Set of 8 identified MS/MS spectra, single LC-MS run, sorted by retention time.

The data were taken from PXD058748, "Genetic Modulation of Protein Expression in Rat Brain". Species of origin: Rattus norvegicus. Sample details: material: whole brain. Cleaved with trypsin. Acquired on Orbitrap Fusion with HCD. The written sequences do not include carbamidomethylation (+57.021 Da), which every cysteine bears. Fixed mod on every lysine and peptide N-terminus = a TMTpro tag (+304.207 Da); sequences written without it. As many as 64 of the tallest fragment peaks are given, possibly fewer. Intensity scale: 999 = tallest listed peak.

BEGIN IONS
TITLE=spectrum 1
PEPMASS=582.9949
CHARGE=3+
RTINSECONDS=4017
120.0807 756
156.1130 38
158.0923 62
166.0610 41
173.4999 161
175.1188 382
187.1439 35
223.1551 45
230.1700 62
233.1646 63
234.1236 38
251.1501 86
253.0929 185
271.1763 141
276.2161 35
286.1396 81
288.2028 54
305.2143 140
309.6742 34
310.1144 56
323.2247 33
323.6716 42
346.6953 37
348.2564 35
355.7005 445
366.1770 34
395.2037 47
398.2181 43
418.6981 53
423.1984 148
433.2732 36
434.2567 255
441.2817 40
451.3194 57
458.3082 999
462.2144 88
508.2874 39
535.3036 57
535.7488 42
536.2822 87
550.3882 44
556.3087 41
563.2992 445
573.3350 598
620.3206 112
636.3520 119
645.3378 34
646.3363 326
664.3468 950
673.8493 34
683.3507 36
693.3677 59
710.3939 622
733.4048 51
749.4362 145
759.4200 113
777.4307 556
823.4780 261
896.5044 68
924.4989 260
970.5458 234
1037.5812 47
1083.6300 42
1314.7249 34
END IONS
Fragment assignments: 175.1188 -> y1 +R, 288.2028 -> y2 +I, 458.3082 -> y4 +GL, 573.3350 -> y5 +D, 710.3939 -> y6 +H, 355.7005 -> y6^2, 823.4780 -> y7 +L, 970.5458 -> y8 +F, 1083.6300 -> y9 +I, 434.2567 -> b1 +E, 563.2992 -> b2 +E, 664.3468 -> b3 +T, 777.4307 -> b4 +I, 924.4989 -> b5 +F, 1037.5812 -> b6 +L, 645.3378 -> b8^2 +HD, 673.8493 -> b9^2 +G, 158.0923 -> y1-NH3, 271.1763 -> y2-NH3, 441.2817 -> y4-NH3, 556.3087 -> y5-NH3, 693.3677 -> y6-NH3, 346.6953 -> y6-H2O^2, 646.3363 -> b3-H2O, 759.4200 -> b4-H2O, 535.3036 -> a2, 636.3520 -> a3, 749.4362 -> a4, 896.5044 -> a5, 223.1551 -> internal-LH-CO, 251.1501 -> internal-LH, 253.0929 -> internal-HD, 286.1396 -> internal-DGL, 310.1144 -> internal-HDG, 366.1770 -> internal-LHD, 398.2181 -> internal-FLH, 423.1984 -> internal-LHDG, 120.0807 -> imm F, 305.2143 -> cleaved tag
Assignment: EETIFLHDGLIR
P(correct): 0.99
Chemical formula: C73[13C]7H128N18[15N]2O23 | Share of listed intensity explained: 87% | Residues the ladder does not order: none

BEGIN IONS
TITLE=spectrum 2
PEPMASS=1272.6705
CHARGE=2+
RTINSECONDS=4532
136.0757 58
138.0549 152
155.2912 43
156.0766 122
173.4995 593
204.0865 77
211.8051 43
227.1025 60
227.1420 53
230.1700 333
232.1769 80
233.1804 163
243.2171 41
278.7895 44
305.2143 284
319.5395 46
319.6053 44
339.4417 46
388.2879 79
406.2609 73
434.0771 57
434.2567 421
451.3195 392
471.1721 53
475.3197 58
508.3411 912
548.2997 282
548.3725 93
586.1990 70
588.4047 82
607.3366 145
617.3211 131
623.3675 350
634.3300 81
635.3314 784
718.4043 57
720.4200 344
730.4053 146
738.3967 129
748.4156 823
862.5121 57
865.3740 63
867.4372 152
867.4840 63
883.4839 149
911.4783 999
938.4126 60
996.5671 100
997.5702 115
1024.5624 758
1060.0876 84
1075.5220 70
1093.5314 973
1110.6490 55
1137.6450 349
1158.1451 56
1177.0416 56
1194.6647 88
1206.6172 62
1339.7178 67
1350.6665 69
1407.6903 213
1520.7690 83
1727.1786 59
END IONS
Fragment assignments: 451.3195 -> y1 +K, 508.3411 -> y2 +G, 623.3675 -> y3 +D, 738.3967 -> y4 +D, 867.4372 -> y5 +E, 1093.5314 -> y7 +PE, 1206.6172 -> y8 +I, 1350.6665 -> y10 +GS, 1407.6903 -> y11 +G, 1520.7690 -> y12 +I, 434.2567 -> b1 +E, 548.2997 -> b2 +N, 635.3314 -> b3 +S, 748.4156 -> b4 +I, 911.4783 -> b5 +Y, 1024.5624 -> b6 +L, 1137.6450 -> b7 +I, 1194.6647 -> b8 +G, 1075.5220 -> y7-H2O, 617.3211 -> b3-H2O, 730.4053 -> b4-H2O, 406.2609 -> a1, 607.3366 -> a3, 720.4200 -> a4, 883.4839 -> a5, 996.5671 -> a6, 227.1025 -> internal-PE, 471.1721 -> internal-PEED, 586.1990 -> internal-PEEDD, 136.0757 -> imm Y, 305.2143 -> cleaved tag, 997.5702 -> a6 iso1
Assignment: ENSIYLIGGSIPEEDDGK
P(correct): 0.99
Chemical formula: C99[13C]14H180N22[15N]4O39 | Share of listed intensity explained: 76% | Organism: Rattus norvegicus | Residues the ladder does not order: G9-S10, P12-E13

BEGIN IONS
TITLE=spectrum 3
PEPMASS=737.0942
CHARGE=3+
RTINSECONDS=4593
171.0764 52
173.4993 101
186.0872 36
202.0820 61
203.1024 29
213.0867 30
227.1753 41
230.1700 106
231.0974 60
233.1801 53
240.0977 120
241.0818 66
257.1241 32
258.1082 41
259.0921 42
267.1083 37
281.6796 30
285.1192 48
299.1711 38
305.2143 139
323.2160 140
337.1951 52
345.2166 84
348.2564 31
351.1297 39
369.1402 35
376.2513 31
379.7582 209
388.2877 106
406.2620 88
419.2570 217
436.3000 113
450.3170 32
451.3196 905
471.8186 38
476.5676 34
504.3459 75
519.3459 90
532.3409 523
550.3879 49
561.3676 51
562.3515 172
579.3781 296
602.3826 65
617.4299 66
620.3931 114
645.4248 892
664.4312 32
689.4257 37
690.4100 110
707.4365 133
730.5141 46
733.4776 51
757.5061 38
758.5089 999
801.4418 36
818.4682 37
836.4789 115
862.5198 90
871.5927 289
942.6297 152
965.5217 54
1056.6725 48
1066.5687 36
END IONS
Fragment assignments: 451.3196 -> y1 +K, 579.3781 -> y2 +Q, 707.4365 -> y3 +Q, 836.4789 -> y4 +E, 965.5217 -> y5 +E, 1066.5687 -> y6 +T, 419.2570 -> b1 +N, 532.3409 -> b2 +L, 645.4248 -> b3 +L, 758.5089 -> b4 +L, 871.5927 -> b5 +L, 942.6297 -> b6 +A, 1056.6725 -> b7 +N, 561.3676 -> y2-H2O, 562.3515 -> y2-NH3, 281.6796 -> y2-NH3^2, 689.4257 -> y3-H2O, 690.4100 -> y3-NH3, 818.4682 -> y4-H2O, 504.3459 -> a2, 617.4299 -> a3, 730.5141 -> a4, 186.0872 -> internal-AN, 202.0820 -> internal-NS, 203.1024 -> internal-TE-CO, 213.0867 -> internal-TE-H2O, 227.1753 -> internal-LL, 231.0974 -> internal-TE, 240.0977 -> internal-EQ-H2O, 241.0818 -> internal-EE-H2O, 257.1241 -> internal-QQ, 258.1082 -> internal-EQ, 259.0921 -> internal-EE, 299.1711 -> internal-LAN, 305.2143 -> cleaved tag
Assignment: NLLLLANSTEEQQK
P(correct): 0.99
Chemical formula: C84[13C]14H167N21[15N]4O31 | Share of listed intensity explained: 75% | Organism: Rattus norvegicus | Residues the ladder does not order: none

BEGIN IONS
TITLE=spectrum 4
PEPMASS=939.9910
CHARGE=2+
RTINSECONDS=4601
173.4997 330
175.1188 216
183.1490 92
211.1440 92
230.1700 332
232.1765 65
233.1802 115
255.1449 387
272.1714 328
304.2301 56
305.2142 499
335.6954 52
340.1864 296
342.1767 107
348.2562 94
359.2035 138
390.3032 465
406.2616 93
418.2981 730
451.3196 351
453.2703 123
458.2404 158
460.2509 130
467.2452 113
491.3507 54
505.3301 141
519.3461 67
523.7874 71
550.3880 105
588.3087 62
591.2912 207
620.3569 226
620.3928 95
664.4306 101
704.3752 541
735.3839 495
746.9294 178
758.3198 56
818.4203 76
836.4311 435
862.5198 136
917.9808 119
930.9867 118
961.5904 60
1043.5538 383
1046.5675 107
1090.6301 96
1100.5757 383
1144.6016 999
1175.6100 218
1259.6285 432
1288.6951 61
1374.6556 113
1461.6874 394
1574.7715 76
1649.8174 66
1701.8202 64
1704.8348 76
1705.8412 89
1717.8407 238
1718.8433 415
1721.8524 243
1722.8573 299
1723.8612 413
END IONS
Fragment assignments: 175.1188 -> y1 +R, 272.1714 -> y2 +P, 359.2035 -> y3 +S, 460.2509 -> y4 +T, 591.2912 -> y5 +M, 704.3752 -> y6 +I, 1043.5538 -> y9 +PLE, 1144.6016 -> y10 +T, 1259.6285 -> y11 +D, 1374.6556 -> y12 +D, 1461.6874 -> y13 +S, 418.2981 -> b1 +I, 505.3301 -> b2 +S, 620.3569 -> b3 +D, 735.3839 -> b4 +D, 836.4311 -> b5 +T, 1046.5675 -> b7 +PL, 1175.6100 -> b8 +E, 1288.6951 -> b9 +I, 255.1449 -> y2-NH3, 342.1767 -> y3-NH3, 818.4203 -> b5-H2O, 390.3032 -> a1, 930.9867 -> parent-H2O^2, 183.1490 -> internal-PL-CO, 211.1440 -> internal-PL, 340.1864 -> internal-PLE, 453.2703 -> internal-PLEI, 305.2142 -> cleaved tag
Assignment: ISDDTPLEIMTSPR
P(correct): 0.99
Chemical formula: C74[13C]7H136N18[15N]2O28S | Share of listed intensity explained: 62% | Residues the ladder does not order: P6-L7

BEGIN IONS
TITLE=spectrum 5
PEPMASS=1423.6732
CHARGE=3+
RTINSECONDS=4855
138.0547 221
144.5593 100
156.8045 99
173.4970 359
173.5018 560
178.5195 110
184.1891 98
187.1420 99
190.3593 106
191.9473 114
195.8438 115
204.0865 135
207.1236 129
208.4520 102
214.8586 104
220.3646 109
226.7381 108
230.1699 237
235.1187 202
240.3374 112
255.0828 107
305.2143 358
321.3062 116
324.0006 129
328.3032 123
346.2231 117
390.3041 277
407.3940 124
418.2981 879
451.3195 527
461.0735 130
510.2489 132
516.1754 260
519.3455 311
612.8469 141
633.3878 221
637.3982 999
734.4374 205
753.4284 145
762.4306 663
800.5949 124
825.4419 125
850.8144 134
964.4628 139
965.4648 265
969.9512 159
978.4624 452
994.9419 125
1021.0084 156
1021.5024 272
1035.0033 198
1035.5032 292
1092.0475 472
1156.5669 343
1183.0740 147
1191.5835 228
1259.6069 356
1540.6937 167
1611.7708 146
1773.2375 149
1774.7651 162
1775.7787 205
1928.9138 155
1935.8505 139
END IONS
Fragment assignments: 451.3195 -> y1 +K, 637.3982 -> y2 +W, 1259.6069 -> y7, 1774.7651 -> y11, 418.2981 -> b1 +I, 519.3455 -> b2 +T, 633.3878 -> b3 +N, 762.4306 -> b4 +E, 978.4624 -> b17^2, 1035.0033 -> b18^2 +L, 1191.5835 -> b21^2 +LEA, 969.9512 -> b17-NH3^2, 1183.0740 -> b21-NH3^2, 390.3041 -> a1, 734.4374 -> a4, 516.1754 -> internal-PCEE, 305.2143 -> cleaved tag, 1035.5032 -> b18^2 iso1, 1775.7787 -> y11 iso1
Assignment: ITNEPTGGSGATGNCPHLLEAIPCEEPSCYDWK
P(correct): 0.90
Chemical formula: C171[13C]14H284N44[15N]4O61S3 | Share of listed intensity explained: 48% | Organism: Rattus norvegicus | Residues the ladder does not order: P5-H17, L19-A21, P23-E26, P27-D31

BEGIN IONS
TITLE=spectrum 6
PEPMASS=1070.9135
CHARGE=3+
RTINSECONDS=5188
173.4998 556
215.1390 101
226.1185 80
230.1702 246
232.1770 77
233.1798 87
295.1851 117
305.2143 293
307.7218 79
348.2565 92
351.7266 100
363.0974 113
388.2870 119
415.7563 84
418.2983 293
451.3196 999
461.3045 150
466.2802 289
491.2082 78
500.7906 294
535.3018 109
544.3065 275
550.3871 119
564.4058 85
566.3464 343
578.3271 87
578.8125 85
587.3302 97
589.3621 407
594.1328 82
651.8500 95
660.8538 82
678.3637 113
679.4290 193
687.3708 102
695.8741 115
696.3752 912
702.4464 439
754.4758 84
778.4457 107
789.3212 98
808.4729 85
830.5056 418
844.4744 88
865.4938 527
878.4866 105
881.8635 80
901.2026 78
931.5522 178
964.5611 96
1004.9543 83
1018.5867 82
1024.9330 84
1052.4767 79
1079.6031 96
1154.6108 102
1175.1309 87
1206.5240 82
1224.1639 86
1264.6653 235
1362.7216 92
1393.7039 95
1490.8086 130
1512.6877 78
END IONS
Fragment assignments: 451.3196 -> y1 +K, 566.3464 -> y2 +D, 679.4290 -> y3 +L, 808.4729 -> y4 +E, 865.4938 -> y5 +G, 964.5611 -> y6 +V, 1264.6653 -> y9 +GEN, 1393.7039 -> y10 +E, 461.3045 -> b2 +GV, 589.3621 -> b3 +Q, 702.4464 -> b4 +I, 830.5056 -> b5 +Q, 931.5522 -> b6 +T, 1018.5867 -> b7 +S, 1490.8086 -> b12, 305.2143 -> cleaved tag
Assignment: GVQIQTSSSQAVLTLEGENVGELDK
P(correct): 0.99
Chemical formula: C125[13C]14H234N32[15N]4O49 | Share of listed intensity explained: 41% | Organism: Rattus norvegicus | Residues the ladder does not order: G1-V2, S8-V12, L13-L15, G17-N19

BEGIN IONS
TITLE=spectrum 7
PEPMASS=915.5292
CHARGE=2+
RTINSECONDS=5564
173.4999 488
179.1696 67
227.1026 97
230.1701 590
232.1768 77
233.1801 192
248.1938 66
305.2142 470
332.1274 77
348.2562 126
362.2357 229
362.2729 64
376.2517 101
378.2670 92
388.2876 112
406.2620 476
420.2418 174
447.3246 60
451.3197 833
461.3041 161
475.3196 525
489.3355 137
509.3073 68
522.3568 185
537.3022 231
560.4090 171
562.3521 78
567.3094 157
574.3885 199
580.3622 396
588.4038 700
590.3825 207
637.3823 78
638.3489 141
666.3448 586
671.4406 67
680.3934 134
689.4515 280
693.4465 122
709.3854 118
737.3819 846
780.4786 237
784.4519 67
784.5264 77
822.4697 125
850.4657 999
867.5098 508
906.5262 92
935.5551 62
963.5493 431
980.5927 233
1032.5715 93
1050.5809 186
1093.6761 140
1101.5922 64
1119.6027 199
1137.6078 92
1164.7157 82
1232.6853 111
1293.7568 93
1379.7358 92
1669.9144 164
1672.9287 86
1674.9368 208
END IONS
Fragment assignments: 451.3197 -> y1 +K, 580.3622 -> y2 +E, 693.4465 -> y3 +I, 780.4786 -> y4 +S, 867.5098 -> y5 +S, 980.5927 -> y6 +L, 1093.6761 -> y7 +L, 1164.7157 -> y8 +A, 1293.7568 -> y9 +E, 406.2620 -> b1 +T, 537.3022 -> b2 +M, 666.3448 -> b3 +E, 737.3819 -> b4 +A, 850.4657 -> b5 +L, 963.5493 -> b6 +L, 1050.5809 -> b7 +S, 1137.6078 -> b8 +S, 1379.7358 -> b10 +IE, 562.3521 -> y2-H2O, 1032.5715 -> b7-H2O, 1119.6027 -> b8-H2O, 1232.6853 -> b9-H2O, 378.2670 -> a1, 509.3073 -> a2, 638.3489 -> a3, 709.3854 -> a4, 822.4697 -> a5, 935.5551 -> a6, 906.5262 -> parent-H2O^2, 332.1274 -> internal-MEA, 305.2142 -> cleaved tag
Assignment: TMEALLSSIEK
P(correct): 0.99
Chemical formula: C68[13C]14H142N14[15N]4O25S | Share of listed intensity explained: 58% | Residues the ladder does not order: none

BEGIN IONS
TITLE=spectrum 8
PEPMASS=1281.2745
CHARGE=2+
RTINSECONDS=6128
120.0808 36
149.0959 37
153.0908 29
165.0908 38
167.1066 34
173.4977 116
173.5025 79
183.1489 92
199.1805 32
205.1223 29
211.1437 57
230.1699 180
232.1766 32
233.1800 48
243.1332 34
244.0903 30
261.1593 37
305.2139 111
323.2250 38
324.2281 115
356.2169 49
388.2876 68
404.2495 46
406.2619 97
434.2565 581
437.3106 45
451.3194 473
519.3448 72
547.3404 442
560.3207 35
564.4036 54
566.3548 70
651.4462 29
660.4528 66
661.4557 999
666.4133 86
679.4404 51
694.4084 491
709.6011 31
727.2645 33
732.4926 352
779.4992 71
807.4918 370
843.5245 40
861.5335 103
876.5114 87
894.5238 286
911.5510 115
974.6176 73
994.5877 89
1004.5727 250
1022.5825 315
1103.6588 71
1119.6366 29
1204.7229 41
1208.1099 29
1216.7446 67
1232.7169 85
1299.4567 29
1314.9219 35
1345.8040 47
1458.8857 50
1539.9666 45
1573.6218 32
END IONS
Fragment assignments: 451.3194 -> y1 +K, 564.4036 -> y2 +L, 661.4557 -> y3 +P, 732.4926 -> y4 +A, 861.5335 -> y5 +E, 974.6176 -> y6 +L, 1103.6588 -> y7 +E, 1216.7446 -> y8 +L, 1539.9666 -> y11 +PIL, 434.2565 -> b1 +E, 547.3404 -> b2 +I, 694.4084 -> b3 +F, 807.4918 -> b4 +L, 894.5238 -> b5 +S, 1022.5825 -> b6 +Q, 1119.6366 -> b7 +P, 1232.7169 -> b8 +I, 1345.8040 -> b9 +L, 1458.8857 -> b10 +L, 843.5245 -> y5-H2O, 876.5114 -> b5-H2O, 1004.5727 -> b6-H2O, 406.2619 -> a1, 519.3448 -> a2, 666.4133 -> a3, 779.4992 -> a4, 994.5877 -> a6, 1204.7229 -> a8, 183.1489 -> internal-PI-CO, 211.1437 -> internal-PI, 243.1332 -> internal-LE, 261.1593 -> internal-IF, 324.2281 -> internal-PIL, 356.2169 -> internal-LLE, 437.3106 -> internal-PILL, 566.3548 -> internal-PILLE, 679.4404 -> internal-PILLEL, 120.0808 -> imm F, 305.2139 -> cleaved tag
Assignment: EIFLSQPILLELEAPLK
P(correct): 0.99
Chemical formula: C109[13C]14H203N21[15N]4O32 | Share of listed intensity explained: 84% | Residues the ladder does not order: none